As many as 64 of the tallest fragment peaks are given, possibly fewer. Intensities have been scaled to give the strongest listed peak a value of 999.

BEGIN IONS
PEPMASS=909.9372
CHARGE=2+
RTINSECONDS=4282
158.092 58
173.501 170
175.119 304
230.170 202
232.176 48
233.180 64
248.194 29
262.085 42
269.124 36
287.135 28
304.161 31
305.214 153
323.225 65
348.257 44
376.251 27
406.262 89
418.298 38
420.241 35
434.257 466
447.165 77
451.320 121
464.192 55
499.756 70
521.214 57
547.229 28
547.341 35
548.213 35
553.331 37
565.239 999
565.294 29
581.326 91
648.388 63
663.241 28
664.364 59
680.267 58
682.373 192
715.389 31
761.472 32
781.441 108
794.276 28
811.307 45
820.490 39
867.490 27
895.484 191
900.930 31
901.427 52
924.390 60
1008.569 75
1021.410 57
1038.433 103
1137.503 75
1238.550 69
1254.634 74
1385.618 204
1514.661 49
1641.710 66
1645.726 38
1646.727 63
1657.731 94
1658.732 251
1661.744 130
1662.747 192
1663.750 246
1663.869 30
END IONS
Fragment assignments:
mz,ion
175.119,y1 +R
304.161,y2 +E
464.192,y3 +C(+57.02)
565.239,y4 +T
680.267,y5 +D
811.307,y6 +M
924.390,y7 +I
1038.433,y8 +N
1137.503,y9 +V
1238.550,y10 +T
1385.618,y11 +F
434.257,b1 +(+304.21)-E
581.326,b2 +F
682.373,b3 +T
781.441,b4 +V
895.484,b5 +N
1008.569,b6 +I
1254.634,b8 +MD
158.092,y1-NH3
287.135,y2-NH3
447.165,y3-NH3
547.229,y4-H2O
548.213,y4-NH3
663.241,y5-NH3
794.276,y6-NH3
1021.410,y8-NH3
664.364,b3-H2O
406.262,a1
553.331,a2
867.490,a5
900.930,p-H2O^2
901.427,p-NH3^2
262.085,internal-TC(+57.02)
305.214,cleaved tag
Best hit: (+304.21)-EFTVNIMDTC(+57.02)ER
Certainty: near certain, 99%
PTMs: a TMTpro tag on the N-terminus and carbamidomethylation on C10
Mass error: -0.8 ppm
Protein: DnaJ homolog subfamily A member 3, mitochondrial (Dnaja3, A6K4R9)
Protein's organism: Rattus norvegicus
Observed mass: 1817.860 Da

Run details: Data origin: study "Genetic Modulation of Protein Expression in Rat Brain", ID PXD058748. Species: Rattus norvegicus. Conditions of this sample: material: whole brain. The protease here was trypsin. The instrument was Orbitrap Fusion, and the fragmentation method was HCD.